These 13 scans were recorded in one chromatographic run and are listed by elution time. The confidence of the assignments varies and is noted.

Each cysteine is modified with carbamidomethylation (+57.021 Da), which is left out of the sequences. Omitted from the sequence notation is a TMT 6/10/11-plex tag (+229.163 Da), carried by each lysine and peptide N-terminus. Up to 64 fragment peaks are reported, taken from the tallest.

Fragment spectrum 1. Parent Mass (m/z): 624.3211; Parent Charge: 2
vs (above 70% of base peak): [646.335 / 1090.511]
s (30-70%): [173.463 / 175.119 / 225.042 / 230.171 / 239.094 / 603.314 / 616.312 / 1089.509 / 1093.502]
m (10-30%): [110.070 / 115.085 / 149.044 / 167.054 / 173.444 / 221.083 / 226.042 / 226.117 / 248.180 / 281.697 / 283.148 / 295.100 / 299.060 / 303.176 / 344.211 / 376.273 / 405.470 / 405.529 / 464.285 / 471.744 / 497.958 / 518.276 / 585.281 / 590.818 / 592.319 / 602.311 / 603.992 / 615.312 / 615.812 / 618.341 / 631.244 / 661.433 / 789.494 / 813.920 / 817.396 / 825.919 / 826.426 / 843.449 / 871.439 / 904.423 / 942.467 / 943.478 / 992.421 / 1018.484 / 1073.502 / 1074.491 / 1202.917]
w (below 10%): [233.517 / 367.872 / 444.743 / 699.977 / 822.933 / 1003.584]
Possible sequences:
  NSSQPQAMR (90%)
Mods: only the fixed ones | Formula: C47[13C]4H87N16[15N]O17S | Residues whose order the peaks leave open: P5-Q6
Annotation: y1 (175.12), y5 (602.31), y7 (817.40), y8 (904.42), b1 (344.21), b3 (518.28), b4 (646.34), b6 (871.44), b7 (942.47), y5-NH3 (585.28), a4 (618.34), a6 (843.45), precursor-H2O^2 (615.31), precursor-NH3^2 (615.81), intact tag (230.17), precursor-NH3^2 M+1 (616.31)

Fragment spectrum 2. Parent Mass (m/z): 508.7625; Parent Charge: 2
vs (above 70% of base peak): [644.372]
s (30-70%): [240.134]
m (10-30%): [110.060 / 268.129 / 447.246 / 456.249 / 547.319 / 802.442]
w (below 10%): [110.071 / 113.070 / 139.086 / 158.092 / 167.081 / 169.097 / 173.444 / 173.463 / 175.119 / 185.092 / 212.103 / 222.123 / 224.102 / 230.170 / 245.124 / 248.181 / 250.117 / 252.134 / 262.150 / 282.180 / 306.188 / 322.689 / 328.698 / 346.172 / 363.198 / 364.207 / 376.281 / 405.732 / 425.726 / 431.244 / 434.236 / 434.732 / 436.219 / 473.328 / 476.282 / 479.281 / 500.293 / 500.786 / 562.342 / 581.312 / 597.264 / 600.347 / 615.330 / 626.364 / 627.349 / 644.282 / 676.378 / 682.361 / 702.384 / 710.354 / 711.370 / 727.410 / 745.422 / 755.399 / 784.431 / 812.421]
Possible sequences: none found

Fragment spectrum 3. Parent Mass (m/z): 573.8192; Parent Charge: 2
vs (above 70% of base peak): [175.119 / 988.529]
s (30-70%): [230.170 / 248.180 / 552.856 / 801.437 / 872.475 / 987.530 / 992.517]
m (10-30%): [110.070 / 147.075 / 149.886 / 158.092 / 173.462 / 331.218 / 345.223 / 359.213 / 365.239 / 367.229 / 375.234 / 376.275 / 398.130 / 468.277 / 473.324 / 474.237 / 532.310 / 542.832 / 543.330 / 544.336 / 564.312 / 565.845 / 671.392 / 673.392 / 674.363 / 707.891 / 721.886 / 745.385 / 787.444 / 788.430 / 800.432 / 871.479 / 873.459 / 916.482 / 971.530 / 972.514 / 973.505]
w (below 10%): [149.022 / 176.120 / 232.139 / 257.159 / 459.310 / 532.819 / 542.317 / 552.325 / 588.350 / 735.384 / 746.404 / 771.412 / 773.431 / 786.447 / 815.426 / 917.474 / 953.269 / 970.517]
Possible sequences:
  EDLSAQVR (70%)
Annotation: y1 (175.12), y6 (673.39), y7 (788.43), b1 (359.21), b2 (474.24), b4 (674.36), b5 (745.39), b6 (873.46), b7 (972.51), y1-NH3 (158.09), y2-NH3 (257.16), y7-NH3 (771.41), a1 (331.22), intact tag (230.17), y1 M+1 (176.12)
Likely interfering peptide: ELAQEAVR (2+, m/z 572.83): y3 (345.22), b3 (543.33), b4 (671.39), y7 (786.45), b5 (800.43)

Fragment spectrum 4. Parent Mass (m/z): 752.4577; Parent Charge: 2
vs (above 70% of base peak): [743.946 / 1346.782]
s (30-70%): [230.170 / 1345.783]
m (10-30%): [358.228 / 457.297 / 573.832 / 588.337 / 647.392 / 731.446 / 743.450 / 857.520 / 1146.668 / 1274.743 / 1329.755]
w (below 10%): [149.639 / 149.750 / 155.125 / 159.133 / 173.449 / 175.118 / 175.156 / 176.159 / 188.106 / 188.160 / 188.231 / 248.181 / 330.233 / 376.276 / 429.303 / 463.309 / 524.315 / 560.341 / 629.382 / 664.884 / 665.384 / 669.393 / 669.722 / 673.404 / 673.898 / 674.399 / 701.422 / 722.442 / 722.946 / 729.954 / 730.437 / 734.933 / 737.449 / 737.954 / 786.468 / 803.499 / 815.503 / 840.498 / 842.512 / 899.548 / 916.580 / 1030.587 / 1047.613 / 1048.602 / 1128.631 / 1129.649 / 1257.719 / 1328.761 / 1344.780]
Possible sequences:
  QVMIRPSSK (99%)
Mods: only the fixed ones | Formula: C60[13C]8H120N16[15N]2O17S | Residues whose order the peaks leave open: P6-S7
Annotation: y1 (376.28), y2 (463.31), y4 (647.39), y5 (803.50), y6 (916.58), y7 (1047.61), y7^2 (524.32), b1 (358.23), b2 (457.30), b3 (588.34), b4 (701.42), b5 (857.52), b8 (1128.63), y4-H2O (629.38), y5-NH3 (786.47), y6-NH3 (899.55), y7-NH3 (1030.59), y8-NH3 (1129.65), b5-NH3 (840.50), a1 (330.23), a2 (429.30), a3 (560.34), precursor-H2O^2 (743.45), precursor-NH3^2 (743.95), intact tag (230.17)

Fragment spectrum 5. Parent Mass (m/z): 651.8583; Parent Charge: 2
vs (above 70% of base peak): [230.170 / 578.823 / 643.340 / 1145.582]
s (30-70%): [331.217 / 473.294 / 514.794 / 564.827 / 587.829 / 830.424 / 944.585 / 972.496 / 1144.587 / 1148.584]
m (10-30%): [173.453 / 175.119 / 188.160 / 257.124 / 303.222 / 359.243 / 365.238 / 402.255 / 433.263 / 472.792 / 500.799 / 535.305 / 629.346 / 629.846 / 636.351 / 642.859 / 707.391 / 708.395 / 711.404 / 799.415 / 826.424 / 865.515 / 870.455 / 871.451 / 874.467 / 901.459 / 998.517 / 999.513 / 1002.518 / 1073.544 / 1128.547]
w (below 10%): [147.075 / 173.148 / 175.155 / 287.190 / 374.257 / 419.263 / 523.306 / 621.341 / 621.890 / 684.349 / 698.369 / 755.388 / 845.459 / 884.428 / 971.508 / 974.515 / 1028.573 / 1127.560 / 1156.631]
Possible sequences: unknown

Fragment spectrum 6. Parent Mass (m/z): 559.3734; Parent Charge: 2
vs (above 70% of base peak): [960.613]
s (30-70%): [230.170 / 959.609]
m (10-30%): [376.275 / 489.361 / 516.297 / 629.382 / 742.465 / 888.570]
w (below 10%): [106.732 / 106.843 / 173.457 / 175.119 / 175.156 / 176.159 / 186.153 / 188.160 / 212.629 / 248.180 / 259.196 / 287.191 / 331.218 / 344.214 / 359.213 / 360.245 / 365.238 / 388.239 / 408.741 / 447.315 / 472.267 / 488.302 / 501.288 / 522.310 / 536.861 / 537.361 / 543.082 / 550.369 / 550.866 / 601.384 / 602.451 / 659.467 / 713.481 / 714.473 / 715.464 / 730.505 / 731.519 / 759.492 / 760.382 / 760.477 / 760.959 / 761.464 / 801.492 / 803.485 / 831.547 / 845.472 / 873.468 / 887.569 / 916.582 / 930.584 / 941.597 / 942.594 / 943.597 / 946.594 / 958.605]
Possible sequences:
  TAGGILK (50%)
  TGAGILK (15%)
The peaks leave doubt about the order of one residue pair.
Annotation (best match): y1 (376.28), y2 (489.36), y3 (602.45), y4 (659.47), b1 (331.22), b4 (516.30), b5 (629.38), b6 (742.47), a4 (488.30), a5 (601.38), a6 (714.47), precursor-H2O^2 (550.37), precursor-NH3^2 (550.87), intact tag (230.17)

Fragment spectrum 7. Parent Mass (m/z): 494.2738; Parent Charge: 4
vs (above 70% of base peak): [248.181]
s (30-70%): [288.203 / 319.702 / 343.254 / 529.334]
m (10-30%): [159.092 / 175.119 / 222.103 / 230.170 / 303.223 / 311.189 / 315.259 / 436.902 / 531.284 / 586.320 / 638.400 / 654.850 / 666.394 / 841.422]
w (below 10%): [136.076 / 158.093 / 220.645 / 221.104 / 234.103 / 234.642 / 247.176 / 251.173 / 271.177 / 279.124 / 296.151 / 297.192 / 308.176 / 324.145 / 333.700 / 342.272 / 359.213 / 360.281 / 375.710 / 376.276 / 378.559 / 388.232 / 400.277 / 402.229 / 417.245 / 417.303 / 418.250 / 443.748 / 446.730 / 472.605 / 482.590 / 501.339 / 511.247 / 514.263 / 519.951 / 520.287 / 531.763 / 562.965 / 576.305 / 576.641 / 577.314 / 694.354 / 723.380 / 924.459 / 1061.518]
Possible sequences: none found

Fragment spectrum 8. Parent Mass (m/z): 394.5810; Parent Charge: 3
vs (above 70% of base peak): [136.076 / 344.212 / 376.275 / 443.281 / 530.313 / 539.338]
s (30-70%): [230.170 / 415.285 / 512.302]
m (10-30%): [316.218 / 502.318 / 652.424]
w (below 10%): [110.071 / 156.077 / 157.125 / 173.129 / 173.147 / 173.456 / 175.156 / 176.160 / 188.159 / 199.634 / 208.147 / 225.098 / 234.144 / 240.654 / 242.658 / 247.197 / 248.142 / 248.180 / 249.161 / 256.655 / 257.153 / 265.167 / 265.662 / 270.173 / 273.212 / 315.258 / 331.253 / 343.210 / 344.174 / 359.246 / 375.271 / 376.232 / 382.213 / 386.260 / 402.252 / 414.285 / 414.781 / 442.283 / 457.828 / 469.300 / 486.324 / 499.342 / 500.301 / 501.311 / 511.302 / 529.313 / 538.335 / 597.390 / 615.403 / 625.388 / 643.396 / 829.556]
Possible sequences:
  TAGALYK (25%)
Annotation: y1 (376.28), y2 (539.34), y2^2 (270.17), y3 (652.42), b2 (402.25), b4 (530.31), b5 (643.40), y1-NH3 (359.25), b4-H2O (512.30), b5-H2O (625.39), a4 (502.32), a5 (615.40), immonium Y (136.08), intact tag (230.17)

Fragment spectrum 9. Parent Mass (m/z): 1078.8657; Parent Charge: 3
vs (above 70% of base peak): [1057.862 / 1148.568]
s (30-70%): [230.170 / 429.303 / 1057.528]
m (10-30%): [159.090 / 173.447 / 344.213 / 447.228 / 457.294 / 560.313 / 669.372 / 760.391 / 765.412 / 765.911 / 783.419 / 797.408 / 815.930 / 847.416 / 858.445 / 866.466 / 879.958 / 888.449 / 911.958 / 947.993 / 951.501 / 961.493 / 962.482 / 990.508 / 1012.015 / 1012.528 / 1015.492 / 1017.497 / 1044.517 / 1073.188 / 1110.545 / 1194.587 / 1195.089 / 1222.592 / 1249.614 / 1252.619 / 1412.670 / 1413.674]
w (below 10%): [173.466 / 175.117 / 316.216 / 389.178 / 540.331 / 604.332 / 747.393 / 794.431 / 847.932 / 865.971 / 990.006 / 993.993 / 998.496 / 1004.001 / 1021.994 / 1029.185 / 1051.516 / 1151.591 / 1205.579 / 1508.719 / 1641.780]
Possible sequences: none found

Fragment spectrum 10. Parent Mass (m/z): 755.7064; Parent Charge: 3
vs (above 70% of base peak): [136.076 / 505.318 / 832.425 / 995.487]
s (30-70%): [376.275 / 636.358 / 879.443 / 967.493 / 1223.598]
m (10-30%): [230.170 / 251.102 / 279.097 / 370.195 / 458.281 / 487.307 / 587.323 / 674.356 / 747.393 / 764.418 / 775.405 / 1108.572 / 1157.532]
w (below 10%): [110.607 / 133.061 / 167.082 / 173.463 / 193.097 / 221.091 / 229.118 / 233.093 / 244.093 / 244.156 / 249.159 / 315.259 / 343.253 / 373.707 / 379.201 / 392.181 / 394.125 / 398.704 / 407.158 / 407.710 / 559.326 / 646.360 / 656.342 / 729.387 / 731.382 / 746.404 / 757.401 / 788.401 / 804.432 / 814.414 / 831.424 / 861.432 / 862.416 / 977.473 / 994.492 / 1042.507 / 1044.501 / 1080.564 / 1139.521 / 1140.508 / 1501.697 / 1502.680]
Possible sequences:
  LDESTGYIDYDQMEK (99%)
Mods: only the fixed ones | Formula: C93[13C]8H155N19[15N]2O35S | Residues whose order the peaks leave open: none
Annotation: y1 (376.28), y2 (505.32), y3 (636.36), y4 (764.42), y5 (879.44), y6 (1042.51), y7 (1157.53), b1 (343.25), b2 (458.28), b3 (587.32), b4 (674.36), b5 (775.41), b6 (832.43), b7 (995.49), b8 (1108.57), b9 (1223.60), b11 (1501.70), y2-H2O (487.31), y2-H2O^2 (244.16), y4-H2O (746.40), y4-NH3 (747.39), y4-H2O^2 (373.71), y5-H2O (861.43), y5-NH3 (862.42), y7-H2O (1139.52), y7-NH3 (1140.51), b4-H2O (656.34), b6-H2O (814.41), b7-H2O (977.47), a1 (315.26), a3 (559.33), a4 (646.36), a6 (804.43), a7 (967.49), int(GY-CO) (193.10), int(GY) (221.09), int(ID) (229.12), int(DQ) (244.09), int(DY-CO) (251.10), int(DY) (279.10), int(YID) (392.18), int(DYD) (394.13), int(YDQ) (407.16), immonium Y (136.08), intact tag (230.17)

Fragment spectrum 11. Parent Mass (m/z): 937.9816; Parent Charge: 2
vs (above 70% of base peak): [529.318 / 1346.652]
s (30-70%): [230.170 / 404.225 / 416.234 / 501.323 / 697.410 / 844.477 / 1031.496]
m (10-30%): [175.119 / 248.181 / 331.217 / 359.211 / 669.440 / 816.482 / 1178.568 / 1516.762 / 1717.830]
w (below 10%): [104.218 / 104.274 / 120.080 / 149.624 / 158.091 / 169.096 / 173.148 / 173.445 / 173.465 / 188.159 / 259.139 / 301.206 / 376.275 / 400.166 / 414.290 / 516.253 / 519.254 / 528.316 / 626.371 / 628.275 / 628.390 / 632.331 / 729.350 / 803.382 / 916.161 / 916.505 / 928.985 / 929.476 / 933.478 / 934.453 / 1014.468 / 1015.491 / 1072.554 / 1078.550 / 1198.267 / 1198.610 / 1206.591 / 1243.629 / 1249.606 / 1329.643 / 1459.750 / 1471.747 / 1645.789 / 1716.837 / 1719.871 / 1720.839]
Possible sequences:
  EGLPAFPMGNIDQTR (99%)
Mods: only the fixed ones | Formula: C79[13C]4H132N21[15N]O25S | Residues whose order the peaks leave open: G9-N10, Q13-T14
Annotation: y1 (175.12), y3 (404.23), y4 (519.25), y5 (632.33), y8 (934.45), y9 (1031.50), y9^2 (516.25), y10 (1178.57), y11 (1249.61), y12 (1346.65), y13 (1459.75), y14 (1516.76), b1 (359.21), b2 (416.23), b3 (529.32), b4 (626.37), b5 (697.41), b6 (844.48), b8 (1072.55), b10 (1243.63), b12 (1471.75), y1-NH3 (158.09), y2-NH3 (259.14), y6-NH3 (729.35), y9-NH3 (1014.47), y12-NH3 (1329.64), a1 (331.22), a3 (501.32), a6 (816.48), precursor-H2O^2 (928.99), precursor-NH3^2 (929.48), int(PA) (169.10), int(PMGN) (400.17), int(PMGNID) (628.28), immonium F (120.08), intact tag (230.17)

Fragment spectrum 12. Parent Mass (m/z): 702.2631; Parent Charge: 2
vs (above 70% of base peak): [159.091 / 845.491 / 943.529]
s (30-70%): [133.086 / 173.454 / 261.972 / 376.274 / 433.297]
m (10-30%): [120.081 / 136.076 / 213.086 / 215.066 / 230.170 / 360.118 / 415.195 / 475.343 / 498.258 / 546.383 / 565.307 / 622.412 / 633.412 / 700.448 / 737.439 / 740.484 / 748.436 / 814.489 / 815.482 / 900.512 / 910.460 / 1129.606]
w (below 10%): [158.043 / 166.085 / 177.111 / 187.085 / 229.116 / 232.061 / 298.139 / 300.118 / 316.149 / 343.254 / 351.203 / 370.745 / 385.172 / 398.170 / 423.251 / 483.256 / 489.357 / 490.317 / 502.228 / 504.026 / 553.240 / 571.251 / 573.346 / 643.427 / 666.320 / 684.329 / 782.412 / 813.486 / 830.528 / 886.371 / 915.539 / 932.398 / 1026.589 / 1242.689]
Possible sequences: unidentified

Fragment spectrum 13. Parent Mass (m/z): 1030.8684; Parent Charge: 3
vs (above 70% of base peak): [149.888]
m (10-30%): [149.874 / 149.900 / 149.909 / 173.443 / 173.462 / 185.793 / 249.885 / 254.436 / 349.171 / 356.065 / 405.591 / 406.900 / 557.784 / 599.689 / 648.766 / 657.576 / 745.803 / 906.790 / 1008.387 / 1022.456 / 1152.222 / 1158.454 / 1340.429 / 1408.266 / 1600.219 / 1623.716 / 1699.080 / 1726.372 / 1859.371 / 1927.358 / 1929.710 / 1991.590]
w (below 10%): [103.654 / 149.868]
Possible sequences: unknown

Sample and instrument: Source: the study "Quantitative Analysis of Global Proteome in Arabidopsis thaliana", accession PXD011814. Biological source: Arabidopsis thaliana. Digestion enzyme: trypsin. Spectra were recorded on Q Exactive using HCD fragmentation.